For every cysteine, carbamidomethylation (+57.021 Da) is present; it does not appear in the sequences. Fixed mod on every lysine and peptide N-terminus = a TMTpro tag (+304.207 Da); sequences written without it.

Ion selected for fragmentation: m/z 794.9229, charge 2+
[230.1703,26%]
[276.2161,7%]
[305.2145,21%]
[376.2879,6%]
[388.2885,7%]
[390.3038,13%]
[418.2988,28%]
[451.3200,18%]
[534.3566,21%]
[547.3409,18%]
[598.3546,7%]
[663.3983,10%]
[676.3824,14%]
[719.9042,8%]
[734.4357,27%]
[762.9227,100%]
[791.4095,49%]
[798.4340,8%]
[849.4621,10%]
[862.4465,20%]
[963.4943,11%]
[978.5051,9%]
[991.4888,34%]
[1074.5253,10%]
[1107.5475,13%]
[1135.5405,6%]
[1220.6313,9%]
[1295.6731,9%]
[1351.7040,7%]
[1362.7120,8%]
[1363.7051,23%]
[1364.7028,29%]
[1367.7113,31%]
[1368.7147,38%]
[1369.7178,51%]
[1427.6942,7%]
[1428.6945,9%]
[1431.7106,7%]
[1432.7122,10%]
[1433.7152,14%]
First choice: LEEDAEM[+15.9949]K [0.99]
Error: +0.1 ppm
Bonds covered: 7 of 7
Protein match: Lupus La protein (SSB, P05455)
Protein's organism: Homo sapiens
Residues the ladder does not order: none
Peak assignments:
intact tag	305.2145
a1	390.3038
b1	418.2988
y1	451.3200
y2-CH4SO	534.3566
b2	547.3409
y2	598.3546
y3-CH4SO	663.3983
b3	676.3824
y4-CH4SO	734.4357
prec-CH4SO^2	762.9227
b4	791.4095
y4	798.4340
y5-CH4SO	849.4621
b5	862.4465
a6	963.4943
y6-CH4SO	978.5051
b6	991.4888
b7-CH4SO	1074.5253
y7-CH4SO	1107.5475

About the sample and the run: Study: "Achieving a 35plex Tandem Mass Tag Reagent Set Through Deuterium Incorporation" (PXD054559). Biological source: Homo sapiens. Sample details: material: cells. Peptides were produced with trypsin as the protease. Fragmentation | HCD.